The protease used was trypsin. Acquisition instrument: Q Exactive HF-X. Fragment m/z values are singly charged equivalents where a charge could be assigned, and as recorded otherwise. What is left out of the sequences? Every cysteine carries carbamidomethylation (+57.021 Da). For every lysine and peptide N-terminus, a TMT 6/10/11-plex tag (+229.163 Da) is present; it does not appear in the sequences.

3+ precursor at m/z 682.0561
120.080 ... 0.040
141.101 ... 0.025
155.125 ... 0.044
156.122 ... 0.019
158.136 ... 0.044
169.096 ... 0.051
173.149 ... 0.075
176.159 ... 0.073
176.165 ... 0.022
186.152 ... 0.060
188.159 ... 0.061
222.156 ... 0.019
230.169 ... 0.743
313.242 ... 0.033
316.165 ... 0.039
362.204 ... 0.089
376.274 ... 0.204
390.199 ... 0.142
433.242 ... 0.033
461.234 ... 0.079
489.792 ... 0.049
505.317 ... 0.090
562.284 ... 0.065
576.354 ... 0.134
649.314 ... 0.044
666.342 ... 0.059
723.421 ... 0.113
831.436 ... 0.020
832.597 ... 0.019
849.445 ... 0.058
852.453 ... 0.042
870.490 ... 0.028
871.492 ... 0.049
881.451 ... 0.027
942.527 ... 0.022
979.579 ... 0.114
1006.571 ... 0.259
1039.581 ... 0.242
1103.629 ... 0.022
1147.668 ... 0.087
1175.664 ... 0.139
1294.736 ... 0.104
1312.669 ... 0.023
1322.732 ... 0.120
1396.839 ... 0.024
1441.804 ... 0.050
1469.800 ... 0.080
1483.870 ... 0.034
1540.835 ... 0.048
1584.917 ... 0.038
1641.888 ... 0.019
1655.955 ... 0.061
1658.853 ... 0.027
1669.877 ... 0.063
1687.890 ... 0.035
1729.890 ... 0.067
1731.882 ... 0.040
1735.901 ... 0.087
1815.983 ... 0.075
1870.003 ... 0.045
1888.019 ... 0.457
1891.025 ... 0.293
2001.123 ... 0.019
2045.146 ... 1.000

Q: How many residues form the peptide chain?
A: 12 residues in total.

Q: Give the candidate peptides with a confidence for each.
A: CATSKPAFFAEK
Confidence: 99%
Runners-up: -

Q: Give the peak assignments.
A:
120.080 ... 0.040 [immonium F]
141.101 ... 0.025 [none]
155.125 ... 0.044 [none]
156.122 ... 0.019 [none]
158.136 ... 0.044 [none]
169.096 ... 0.051 [none]
173.149 ... 0.075 [none]
176.159 ... 0.073 [none]
176.165 ... 0.022 [none]
186.152 ... 0.060 [none]
188.159 ... 0.061 [none]
222.156 ... 0.019 [none]
230.169 ... 0.743 [whole tag]
313.242 ... 0.033 [none]
316.165 ... 0.039 [internal PAF]
362.204 ... 0.089 [a(1)]
376.274 ... 0.204 [y(1)]
390.199 ... 0.142 [b(1)]
433.242 ... 0.033 [a(2)]
461.234 ... 0.079 [b(2)]
489.792 ... 0.049 [none]
505.317 ... 0.090 [y(2)]
562.284 ... 0.065 [b(3)]
576.354 ... 0.134 [y(3)]
649.314 ... 0.044 [b(4)]
666.342 ... 0.059 [none]
723.421 ... 0.113 [y(4)]
831.436 ... 0.020 [none]
832.597 ... 0.019 [none]
849.445 ... 0.058 [none]
852.453 ... 0.042 [none]
870.490 ... 0.028 [y(5)]
871.492 ... 0.049 [none]
881.451 ... 0.027 [none]
942.527 ... 0.022 [none]
979.579 ... 0.114 [none]
1006.571 ... 0.259 [b(5)]
1039.581 ... 0.242 [none]
1103.629 ... 0.022 [b(6)]
1147.668 ... 0.087 [none]
1175.664 ... 0.139 [none]
1294.736 ... 0.104 [none]
1312.669 ... 0.023 [none]
1322.732 ... 0.120 [none]
1396.839 ... 0.024 [none]
1441.804 ... 0.050 [none]
1469.800 ... 0.080 [none]
1483.870 ... 0.034 [none]
1540.835 ... 0.048 [none]
1584.917 ... 0.038 [none]
1641.888 ... 0.019 [none]
1655.955 ... 0.061 [none]
1658.853 ... 0.027 [none]
1669.877 ... 0.063 [none]
1687.890 ... 0.035 [none]
1729.890 ... 0.067 [none]
1731.882 ... 0.040 [none]
1735.901 ... 0.087 [none]
1815.983 ... 0.075 [none]
1870.003 ... 0.045 [none]
1888.019 ... 0.457 [none]
1891.025 ... 0.293 [none]
2001.123 ... 0.019 [none]
2045.146 ... 1.000 [none]